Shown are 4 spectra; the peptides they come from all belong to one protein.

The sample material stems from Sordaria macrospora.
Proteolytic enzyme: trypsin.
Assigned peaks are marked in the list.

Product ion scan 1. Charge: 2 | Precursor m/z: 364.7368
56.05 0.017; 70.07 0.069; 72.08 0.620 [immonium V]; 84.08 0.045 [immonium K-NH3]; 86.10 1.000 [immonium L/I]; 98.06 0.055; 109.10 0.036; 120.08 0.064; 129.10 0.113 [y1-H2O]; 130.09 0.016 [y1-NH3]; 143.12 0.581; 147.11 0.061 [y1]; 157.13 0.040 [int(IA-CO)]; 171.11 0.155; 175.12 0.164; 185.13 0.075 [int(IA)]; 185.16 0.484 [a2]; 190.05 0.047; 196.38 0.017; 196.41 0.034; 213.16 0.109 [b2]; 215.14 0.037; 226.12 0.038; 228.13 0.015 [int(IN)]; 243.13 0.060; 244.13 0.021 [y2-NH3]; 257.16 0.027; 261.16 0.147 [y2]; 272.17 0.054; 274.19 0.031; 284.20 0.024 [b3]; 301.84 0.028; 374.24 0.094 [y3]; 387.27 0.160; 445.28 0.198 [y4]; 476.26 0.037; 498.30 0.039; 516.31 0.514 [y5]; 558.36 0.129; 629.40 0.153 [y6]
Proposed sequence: VIAAINK (confident)

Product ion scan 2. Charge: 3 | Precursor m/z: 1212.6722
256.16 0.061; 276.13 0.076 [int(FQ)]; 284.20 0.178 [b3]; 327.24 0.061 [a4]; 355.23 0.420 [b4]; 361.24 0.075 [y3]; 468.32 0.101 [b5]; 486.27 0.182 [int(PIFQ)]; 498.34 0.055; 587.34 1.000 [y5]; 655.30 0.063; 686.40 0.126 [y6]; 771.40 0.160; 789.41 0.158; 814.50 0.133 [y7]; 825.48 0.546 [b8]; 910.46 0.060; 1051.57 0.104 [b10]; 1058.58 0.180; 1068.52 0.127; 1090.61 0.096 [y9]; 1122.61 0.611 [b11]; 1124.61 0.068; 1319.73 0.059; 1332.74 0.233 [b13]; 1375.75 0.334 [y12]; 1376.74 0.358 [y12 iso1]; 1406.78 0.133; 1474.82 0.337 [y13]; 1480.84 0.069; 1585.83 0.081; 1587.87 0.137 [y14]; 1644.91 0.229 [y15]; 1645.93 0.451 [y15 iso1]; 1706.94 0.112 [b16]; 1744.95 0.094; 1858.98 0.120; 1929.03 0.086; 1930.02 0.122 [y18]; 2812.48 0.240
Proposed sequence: VIAAINKDPEAPIFQVADVGLVGDLFEKVPELTK (confident)

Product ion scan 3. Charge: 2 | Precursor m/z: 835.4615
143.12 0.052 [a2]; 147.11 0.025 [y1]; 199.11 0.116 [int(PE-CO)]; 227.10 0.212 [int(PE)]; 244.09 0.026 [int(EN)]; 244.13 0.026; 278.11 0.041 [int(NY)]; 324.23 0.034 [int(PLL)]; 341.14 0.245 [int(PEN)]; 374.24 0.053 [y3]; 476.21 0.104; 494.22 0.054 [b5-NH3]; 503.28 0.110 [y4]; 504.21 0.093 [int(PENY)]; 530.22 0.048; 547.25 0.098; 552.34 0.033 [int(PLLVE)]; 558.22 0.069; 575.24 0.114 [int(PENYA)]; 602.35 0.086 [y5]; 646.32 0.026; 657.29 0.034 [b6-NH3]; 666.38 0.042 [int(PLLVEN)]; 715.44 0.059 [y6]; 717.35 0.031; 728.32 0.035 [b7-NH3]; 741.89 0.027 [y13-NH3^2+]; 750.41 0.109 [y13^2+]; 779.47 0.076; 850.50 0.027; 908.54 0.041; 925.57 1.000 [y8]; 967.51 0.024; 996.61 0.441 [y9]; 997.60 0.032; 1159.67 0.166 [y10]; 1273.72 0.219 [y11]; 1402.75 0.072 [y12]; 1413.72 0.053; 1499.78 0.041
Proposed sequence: GLPENYAPLLVENIK (confident)

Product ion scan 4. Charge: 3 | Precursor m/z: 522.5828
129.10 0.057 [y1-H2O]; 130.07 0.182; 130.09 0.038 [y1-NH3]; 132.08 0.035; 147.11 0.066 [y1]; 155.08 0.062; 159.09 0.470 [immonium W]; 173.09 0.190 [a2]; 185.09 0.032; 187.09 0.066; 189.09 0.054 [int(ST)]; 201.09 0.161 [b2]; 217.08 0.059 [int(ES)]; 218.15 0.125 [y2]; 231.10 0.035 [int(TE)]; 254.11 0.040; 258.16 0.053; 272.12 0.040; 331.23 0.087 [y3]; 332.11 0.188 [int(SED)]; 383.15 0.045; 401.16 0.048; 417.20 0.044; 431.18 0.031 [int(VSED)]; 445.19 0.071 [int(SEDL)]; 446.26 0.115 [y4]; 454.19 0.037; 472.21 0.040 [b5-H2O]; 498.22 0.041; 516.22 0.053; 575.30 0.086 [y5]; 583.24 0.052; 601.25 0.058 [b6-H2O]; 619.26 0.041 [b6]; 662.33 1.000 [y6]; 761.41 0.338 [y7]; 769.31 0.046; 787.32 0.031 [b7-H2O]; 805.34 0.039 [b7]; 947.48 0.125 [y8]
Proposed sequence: AESTTEWVSEDLAK (confident)

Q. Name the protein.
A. Probable electron transfer flavoprotein subunit alpha (SMACR_01843, A0A8S9A3W1).

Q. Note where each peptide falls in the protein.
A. GLPENYAPLLVENIK (102-116), AESTTEWVSEDLAK (208-221), VIAAINK (311-317), VIAAINKDPEAPIFQVADVGLVGDLFEKVPELTK (311-344).

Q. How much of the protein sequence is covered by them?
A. 63 of the 349 residues, or 18%.